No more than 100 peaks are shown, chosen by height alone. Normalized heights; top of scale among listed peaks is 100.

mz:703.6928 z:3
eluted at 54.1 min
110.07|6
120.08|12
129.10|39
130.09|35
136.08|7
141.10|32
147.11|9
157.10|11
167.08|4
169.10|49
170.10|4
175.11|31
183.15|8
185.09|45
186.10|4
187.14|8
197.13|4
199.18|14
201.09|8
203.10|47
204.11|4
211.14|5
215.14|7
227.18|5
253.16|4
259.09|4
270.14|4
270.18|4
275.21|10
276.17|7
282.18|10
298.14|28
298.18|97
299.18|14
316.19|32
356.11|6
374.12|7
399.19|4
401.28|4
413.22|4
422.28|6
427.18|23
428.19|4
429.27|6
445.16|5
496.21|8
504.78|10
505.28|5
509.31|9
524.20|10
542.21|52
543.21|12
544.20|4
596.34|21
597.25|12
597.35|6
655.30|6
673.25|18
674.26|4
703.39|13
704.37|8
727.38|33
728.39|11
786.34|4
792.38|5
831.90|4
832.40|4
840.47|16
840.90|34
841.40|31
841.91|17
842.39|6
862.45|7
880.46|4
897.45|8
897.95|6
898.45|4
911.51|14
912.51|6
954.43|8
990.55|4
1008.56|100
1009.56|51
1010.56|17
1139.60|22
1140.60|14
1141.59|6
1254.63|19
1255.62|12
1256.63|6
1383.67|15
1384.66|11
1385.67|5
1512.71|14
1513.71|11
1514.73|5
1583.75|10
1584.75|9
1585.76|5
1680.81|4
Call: TTILPAEEDMPAIMSSFKK 0.99
PTMs: none
Chemical formula: C93H153N21O30S2
Monoisotopic mass: 2108.0534 Da
Explained intensity: 90%
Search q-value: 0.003
Measured neutral mass: 2108.057 Da
Order not fixed by the main ion series: none
Peak annotations:
120.08: imm F
129.10: y1-H2O
130.09: y1-NH3
141.10: internal PA-CO
147.11: y1
169.10: internal PA
170.10: internal PA 13C
175.11: a2
183.15: internal LP-CO
185.09: b2-H2O
186.10: b2-H2O 13C
187.14: internal TI-CO
197.13: internal TI-H2O
199.18: internal IL-CO
201.09: internal AE
203.10: b2
204.11: b2 13C
211.14: internal LP
215.14: internal TI
227.18: internal IL
259.09: internal EE
275.21: y2
276.17: internal FK
282.18: internal LPA
298.14: internal PAE
298.18: b3-H2O
299.18: b3-H2O 13C
316.19: b3
356.11: internal EED-H2O
374.12: internal EED
401.28: a4
413.22: internal MPAI
422.28: y3
427.18: internal PAEE
428.19: internal PAEE 13C
429.27: b4
445.16: internal AEED
504.78: y9(2+)
505.28: y9(2+) 13C
509.31: y4
542.21: internal PAEED
543.21: internal PAEED 13C
596.34: y5
673.25: internal PAEEDM
674.26: internal PAEEDM 13C
727.38: y6
728.39: y6 13C
792.38: y14(2+)
831.90: y15-H2O(2+)
832.40: y15-NH3(2+)
840.47: y7
840.90: y15(2+)
841.40: y15(2+) 13C
841.91: y15(2+) 13C2
897.45: y16(2+)
897.95: y16(2+) 13C
898.45: y16(2+) 13C2
911.51: y8
912.51: y8 13C
990.55: y9-H2O
1008.56: y9
1009.56: y9 13C
1010.56: y9 13C2
1139.60: y10
1140.60: y10 13C
1141.59: y10 13C2
1254.63: y11
1255.62: y11 13C
1256.63: y11 13C2
1383.67: y12
1384.66: y12 13C
1385.67: y12 13C2
1512.71: y13
1513.71: y13 13C
1583.75: y14
1584.75: y14 13C
1585.76: y14 13C2
1680.81: y15

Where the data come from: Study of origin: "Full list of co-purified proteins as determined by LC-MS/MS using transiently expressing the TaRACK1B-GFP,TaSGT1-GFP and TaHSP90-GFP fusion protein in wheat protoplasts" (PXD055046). Origin (species): Triticum aestivum. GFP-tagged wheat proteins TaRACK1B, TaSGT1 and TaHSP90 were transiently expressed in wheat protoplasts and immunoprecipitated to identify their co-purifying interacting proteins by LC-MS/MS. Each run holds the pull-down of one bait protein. Digest: trypsin. Fragmentation method: HCD.